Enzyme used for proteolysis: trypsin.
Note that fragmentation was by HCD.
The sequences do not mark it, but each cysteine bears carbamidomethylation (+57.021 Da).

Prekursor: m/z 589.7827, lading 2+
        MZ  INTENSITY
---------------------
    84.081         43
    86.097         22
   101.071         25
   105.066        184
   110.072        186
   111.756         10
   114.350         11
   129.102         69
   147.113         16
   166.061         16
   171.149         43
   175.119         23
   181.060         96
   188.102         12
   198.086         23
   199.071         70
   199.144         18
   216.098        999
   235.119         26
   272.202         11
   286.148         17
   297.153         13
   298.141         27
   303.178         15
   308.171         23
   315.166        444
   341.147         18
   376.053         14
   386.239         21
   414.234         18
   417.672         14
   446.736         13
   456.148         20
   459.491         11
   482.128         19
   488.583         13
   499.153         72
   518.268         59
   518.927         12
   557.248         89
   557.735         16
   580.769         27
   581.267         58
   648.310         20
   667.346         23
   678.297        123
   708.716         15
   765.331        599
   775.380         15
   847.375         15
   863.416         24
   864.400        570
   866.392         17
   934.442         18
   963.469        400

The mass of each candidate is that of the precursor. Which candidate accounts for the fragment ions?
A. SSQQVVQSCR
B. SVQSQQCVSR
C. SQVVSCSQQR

Which one? C, SQVVSCSQQR. b and y ions that find a matching peak: 1 for A, 3 for B and 10 for C.

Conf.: 99%
Peaks accounted for: 101.07 -> imm Q, 171.15 -> internal VV-CO, 175.12 -> y1, 188.10 -> a2, 198.09 -> b2-H2O, 199.07 -> b2-NH3, 199.14 -> internal VV, 216.10 -> b2, 286.15 -> y2-NH3, 297.15 -> b3-H2O, 298.14 -> b3-NH3, 303.18 -> y2, 315.17 -> b3, 386.24 -> a4, 414.23 -> b4, 518.27 -> y4, 581.27 -> p-NH3++, 678.30 -> y5, 765.33 -> y6, 847.38 -> y7-NH3, 864.40 -> y7, 963.47 -> y8